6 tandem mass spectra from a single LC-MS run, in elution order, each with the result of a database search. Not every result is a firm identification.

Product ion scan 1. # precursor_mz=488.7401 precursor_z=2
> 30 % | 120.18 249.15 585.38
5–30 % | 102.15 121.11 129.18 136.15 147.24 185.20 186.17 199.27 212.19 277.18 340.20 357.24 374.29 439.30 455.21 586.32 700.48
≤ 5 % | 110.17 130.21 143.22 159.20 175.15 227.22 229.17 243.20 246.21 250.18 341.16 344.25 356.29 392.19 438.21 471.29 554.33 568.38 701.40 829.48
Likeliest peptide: FEDPNQVK
How sure: 90%
Protein: NPC intracellular cholesterol transporter 2 homolog a (LOC725038, A0A7M7FXY2) | Observed mass: 975.466 Da | Residues the ladder does not order: P4-N5
Assigned peaks:
* 129.18 = y_1-H2O
* 147.24 = y_1
* 229.17 = y_2-NH3
* 246.21 = y_2
* 249.15 = a_2
* 277.18 = b_2
* 356.29 = y_3-H2O
* 357.24 = y_3-NH3
* 374.29 = y_3
* 392.19 = b_3
* 568.38 = y_5-NH3
* 585.38 = y_5
* 586.32 = y_5 M+1
* 700.48 = y_6
* 701.40 = y_6 M+1
* 829.48 = y_7

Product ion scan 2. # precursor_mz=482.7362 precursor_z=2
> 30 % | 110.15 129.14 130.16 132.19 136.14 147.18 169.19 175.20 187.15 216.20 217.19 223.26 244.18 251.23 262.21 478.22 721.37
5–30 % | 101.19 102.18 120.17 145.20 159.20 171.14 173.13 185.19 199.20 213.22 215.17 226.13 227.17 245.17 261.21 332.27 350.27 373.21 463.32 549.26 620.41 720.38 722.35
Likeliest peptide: LMEISEDK
How sure: 75%
Observed mass: 963.458 Da
Assigned peaks:
* 129.14 = y_1-H2O
* 147.18 = y_1
* 217.19 = a_2
* 262.21 = y_2
* 373.21 = y_3-H2O
* 478.22 = y_4
* 720.38 = y_6

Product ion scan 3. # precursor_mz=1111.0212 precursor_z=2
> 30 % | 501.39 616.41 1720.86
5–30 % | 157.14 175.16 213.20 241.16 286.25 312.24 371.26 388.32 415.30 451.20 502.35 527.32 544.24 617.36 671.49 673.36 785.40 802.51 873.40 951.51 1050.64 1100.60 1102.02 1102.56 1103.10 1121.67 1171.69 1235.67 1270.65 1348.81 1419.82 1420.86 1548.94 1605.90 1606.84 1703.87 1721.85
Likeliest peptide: REEEEEALNAVGYDDIGGVR
How sure: 99%
Protein: vesicle-fusing ATPase (409377, A0A7M7GVC8) | Observed mass: 2220.028 Da | Residues the ladder does not order: R1-E2, G12-D14, G17-V19
Assigned peaks:
* 157.14 = y_1-H2O
* 175.16 = y_1
* 286.25 = b_2
* 371.26 = y_4-NH3
* 388.32 = y_4
* 415.30 = b_3
* 501.39 = y_5
* 502.35 = y_5 M+1
* 527.32 = b_4-NH3
* 544.24 = b_4
* 616.41 = y_6
* 617.36 = y_6 M+1
* 673.36 = b_5
* 785.40 = b_6-NH3
* 802.51 = b_6
* 873.40 = b_7
* 951.51 = y_9
* 1050.64 = y_10
* 1100.60 = b_9
* 1102.02 = parent-H2O(2+)
* 1121.67 = y_11
* 1171.69 = b_10
* 1235.67 = y_12
* 1270.65 = b_11
* 1348.81 = y_13
* 1419.82 = y_14
* 1420.86 = y_14 M+1
* 1548.94 = y_15
* 1605.90 = b_14
* 1606.84 = b_14 M+1
* 1703.87 = b_15-NH3
* 1720.86 = b_15
* 1721.85 = b_15 M+1

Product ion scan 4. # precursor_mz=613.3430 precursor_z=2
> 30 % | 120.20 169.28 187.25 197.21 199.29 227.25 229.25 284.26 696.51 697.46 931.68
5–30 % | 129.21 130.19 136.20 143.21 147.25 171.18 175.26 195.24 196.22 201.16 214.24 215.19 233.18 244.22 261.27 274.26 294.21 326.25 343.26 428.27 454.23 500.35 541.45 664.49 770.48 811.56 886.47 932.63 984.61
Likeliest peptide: TSLLDPVPEVR
How sure: 85%
Protein: EIF-2-alpha kinase activator GCN1 (409457, A0A7M7R5E8) | Observed mass: 1224.671 Da | Residues the ladder does not order: T1-L4, P6-V7, P8-V10
Assigned peaks:
* 171.18 = b_2-H2O
* 175.26 = y_1
* 274.26 = y_2 or a_3
* 284.26 = b_3-H2O
* 500.35 = y_4
* 696.51 = y_6
* 697.46 = y_6 M+1
* 811.56 = y_7

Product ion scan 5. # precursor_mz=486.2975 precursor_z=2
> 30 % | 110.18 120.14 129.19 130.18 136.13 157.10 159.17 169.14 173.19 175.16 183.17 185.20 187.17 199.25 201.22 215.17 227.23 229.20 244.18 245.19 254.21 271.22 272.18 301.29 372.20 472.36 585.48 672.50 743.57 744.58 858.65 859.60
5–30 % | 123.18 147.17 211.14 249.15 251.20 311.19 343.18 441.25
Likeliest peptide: IDASLALLR
How sure: 98%
Protein: Nuclear pore complex protein Nup205 (411918, A0A7M7TFE8) | Observed mass: 970.580 Da | Residues the ladder does not order: A6-L8
Assigned peaks:
* 175.16 = y_1
* 201.22 = a_2
* 211.14 = b_2-H2O
* 229.20 = b_2
* 472.36 = y_4
* 585.48 = y_5
* 672.50 = y_6
* 743.57 = y_7
* 744.58 = y_7 M+1
* 858.65 = y_8
* 859.60 = y_8 M+1

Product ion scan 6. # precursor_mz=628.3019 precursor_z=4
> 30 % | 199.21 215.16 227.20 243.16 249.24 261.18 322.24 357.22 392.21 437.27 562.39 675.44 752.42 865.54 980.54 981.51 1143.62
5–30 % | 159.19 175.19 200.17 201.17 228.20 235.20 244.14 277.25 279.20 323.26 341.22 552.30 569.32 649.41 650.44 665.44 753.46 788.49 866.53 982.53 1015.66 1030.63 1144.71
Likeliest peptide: GPWIHPEIDNPEYTPDPELYK
How sure: 60%
Observed mass: 2509.178 Da
Assigned peaks:
* 159.19 = imm(W)
* 341.22 = b_3
* 552.30 = y_4
* 649.41 = y_5

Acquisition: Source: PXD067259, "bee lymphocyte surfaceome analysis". Species of origin: Apis mellifera. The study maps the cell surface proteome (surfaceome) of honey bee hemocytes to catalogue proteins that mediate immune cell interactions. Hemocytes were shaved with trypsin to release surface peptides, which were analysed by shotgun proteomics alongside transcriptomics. Conditions of this sample: material: hemocytes; extract: cell-surface tryptic shaving peptides. Digested with trypsin. Spectra were recorded on Orbitrap Exploris 240 using HCD fragmentation. MS2 resolution: low (0.5 m/z tolerance).